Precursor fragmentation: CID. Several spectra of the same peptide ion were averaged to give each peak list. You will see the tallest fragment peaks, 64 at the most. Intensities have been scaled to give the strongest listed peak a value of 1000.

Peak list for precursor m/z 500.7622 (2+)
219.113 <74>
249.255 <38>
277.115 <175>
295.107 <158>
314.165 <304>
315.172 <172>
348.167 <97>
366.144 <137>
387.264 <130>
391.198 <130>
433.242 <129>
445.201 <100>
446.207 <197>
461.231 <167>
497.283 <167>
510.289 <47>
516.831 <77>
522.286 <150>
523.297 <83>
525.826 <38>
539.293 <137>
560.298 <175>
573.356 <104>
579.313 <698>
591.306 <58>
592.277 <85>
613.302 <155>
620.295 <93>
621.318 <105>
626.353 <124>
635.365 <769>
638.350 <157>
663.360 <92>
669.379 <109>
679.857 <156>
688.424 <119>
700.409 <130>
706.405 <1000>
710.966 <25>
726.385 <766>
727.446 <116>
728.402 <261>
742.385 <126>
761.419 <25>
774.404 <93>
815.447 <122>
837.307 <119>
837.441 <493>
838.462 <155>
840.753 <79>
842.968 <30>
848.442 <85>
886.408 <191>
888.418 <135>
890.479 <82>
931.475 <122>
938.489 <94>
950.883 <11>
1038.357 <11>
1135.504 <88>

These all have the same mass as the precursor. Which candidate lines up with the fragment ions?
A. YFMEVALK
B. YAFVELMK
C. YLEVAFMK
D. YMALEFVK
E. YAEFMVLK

D

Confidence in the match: 99%
Peak assignments: 295.107 b(2); 314.165 int ALE; 366.144 b(3); 445.201 int MALE; 461.231 int ALEF; 522.286 y(4); 523.297 y(4) 13C; 635.365 y(5); 706.405 y(6); 837.441 y(7)